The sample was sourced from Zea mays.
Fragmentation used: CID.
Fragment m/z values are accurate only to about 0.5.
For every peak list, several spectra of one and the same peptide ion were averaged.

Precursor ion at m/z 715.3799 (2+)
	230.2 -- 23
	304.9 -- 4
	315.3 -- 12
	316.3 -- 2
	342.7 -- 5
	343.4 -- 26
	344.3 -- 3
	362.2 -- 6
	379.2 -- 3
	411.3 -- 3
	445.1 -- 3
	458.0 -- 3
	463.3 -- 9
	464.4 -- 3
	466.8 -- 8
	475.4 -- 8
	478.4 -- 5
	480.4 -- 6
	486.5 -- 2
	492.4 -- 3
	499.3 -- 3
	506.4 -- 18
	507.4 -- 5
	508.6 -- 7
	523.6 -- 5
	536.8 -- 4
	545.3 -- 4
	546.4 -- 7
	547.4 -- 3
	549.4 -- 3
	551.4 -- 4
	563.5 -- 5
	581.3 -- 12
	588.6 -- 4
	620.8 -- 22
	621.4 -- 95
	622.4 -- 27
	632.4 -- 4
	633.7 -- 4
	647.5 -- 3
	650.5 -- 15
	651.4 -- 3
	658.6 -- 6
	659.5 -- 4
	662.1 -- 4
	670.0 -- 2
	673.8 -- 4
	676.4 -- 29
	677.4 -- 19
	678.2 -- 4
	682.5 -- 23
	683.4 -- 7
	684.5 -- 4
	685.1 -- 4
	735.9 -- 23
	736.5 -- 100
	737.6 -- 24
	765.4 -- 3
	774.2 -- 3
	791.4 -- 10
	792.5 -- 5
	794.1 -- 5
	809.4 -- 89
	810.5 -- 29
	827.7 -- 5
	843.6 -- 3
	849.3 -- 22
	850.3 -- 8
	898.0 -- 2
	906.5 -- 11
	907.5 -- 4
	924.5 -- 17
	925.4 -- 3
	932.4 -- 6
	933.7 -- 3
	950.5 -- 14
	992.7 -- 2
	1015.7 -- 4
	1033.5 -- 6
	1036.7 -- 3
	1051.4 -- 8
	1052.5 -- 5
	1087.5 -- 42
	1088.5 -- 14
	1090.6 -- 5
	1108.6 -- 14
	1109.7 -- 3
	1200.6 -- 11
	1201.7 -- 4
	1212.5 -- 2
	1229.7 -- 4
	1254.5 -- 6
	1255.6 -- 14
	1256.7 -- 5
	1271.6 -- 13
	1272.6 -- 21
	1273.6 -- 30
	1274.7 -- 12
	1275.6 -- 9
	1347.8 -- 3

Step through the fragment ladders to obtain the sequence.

The 2+ precursor ion, m/z 715.3799, has neutral mass 1428.745 Da.

Beginning at water plus a proton (19.018), read the y ions from the C-terminus:
y ion 379.2: +360.2 = an unassigned stretch
y ion 480.4: +101.2 = T
y ion 581.3: +100.9 = T
y ion 809.4: +228.1 = a gap (could be D + L/I, or E + V, or M + P, or N + N, in either order)
y ion 924.5: +115.1 = D
y ion 1087.5: +163.0 = Y
From the last y ion to the whole peptide (MH+): 342.3 = L/I with the terminal +229.16

For the b series, read from the N-terminus and start from a proton (1.007):
b1 343.4: +342.4 = L/I with the terminal +229.16
b2 506.4: +163.0 = Y
b3 621.4: +115.0 = D
b4 736.5: +115.1 = D
b5 849.3: +112.8 = L/I
b6 950.5: +101.2 = T
b7 1051.4: +100.9 = T
b8 1108.6: +57.2 = G
b9 1255.6: +147.0 = F
Last b ion to whole peptide (MH+, less water): 156.1 = R

(+229.16)-LYDDLTTGFR matches; calculated mass 1428.745 Da. Telling L from I takes more than these masses.

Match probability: 99%
What each peak is: 315.3 = a1, 343.4 = b1, 362.2 = y3-NH3, 379.2 = y3, 478.4 = a2, 480.4 = y4, 506.4 = b2, 507.4 = b2 M+1, 581.3 = y5, 621.4 = b3, 622.4 = b3 M+1, 676.4 = y6-H2O, 736.5 = b4, 737.6 = b4 M+1, 791.4 = y7-H2O, 809.4 = y7, 810.5 = y7 M+1, 849.3 = b5, 850.3 = b5 M+1, 906.5 = y8-H2O, 924.5 = y8, 925.4 = y8 M+1, 932.4 = b6-H2O, 950.5 = b6, 1051.4 = b7, 1052.5 = b7 M+1, 1087.5 = y9, 1088.5 = y9 M+1, 1090.6 = b8-H2O, 1108.6 = b8, 1109.7 = b8 M+1, 1255.6 = b9, 1256.7 = b9 M+1